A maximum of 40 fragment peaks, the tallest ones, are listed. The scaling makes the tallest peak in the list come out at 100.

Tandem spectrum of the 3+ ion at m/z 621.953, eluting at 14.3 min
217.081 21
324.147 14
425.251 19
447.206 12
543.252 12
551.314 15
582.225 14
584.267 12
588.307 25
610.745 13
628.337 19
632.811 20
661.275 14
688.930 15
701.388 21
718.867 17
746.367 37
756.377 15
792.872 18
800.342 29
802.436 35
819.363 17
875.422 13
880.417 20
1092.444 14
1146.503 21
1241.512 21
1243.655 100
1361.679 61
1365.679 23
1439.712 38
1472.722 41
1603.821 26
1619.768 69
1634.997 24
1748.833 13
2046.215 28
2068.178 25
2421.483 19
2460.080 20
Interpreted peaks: 217.081 a(2); 425.251 y(4); 582.225 b(10) 2+; 588.307 y(5); 701.388 y(6); 802.436 y(7); 1361.679 y(12); 1472.722 y(13)-H2O; 1619.768 y(14)
Rank 1: DEEEVEGHHTIYIGVH (confidence 0.90)
Mods: none; Formula: C81H118N22O29; Theoretical neutral mass: 1862.8435 Da; Bond coverage: 6 of 15; Precursor neutral mass: 1862.837 Da; Residues the ladder does not order: D1-E2, V5-H9, I13-H16

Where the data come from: Sample organism: Rattus norvegicus. Recorded for this sample: material: striatal slice releasate; extract: C18 microbead capture. The peptides under study were measured in the absence of a protease digestion step. Instrument | timsTOF Pro 2.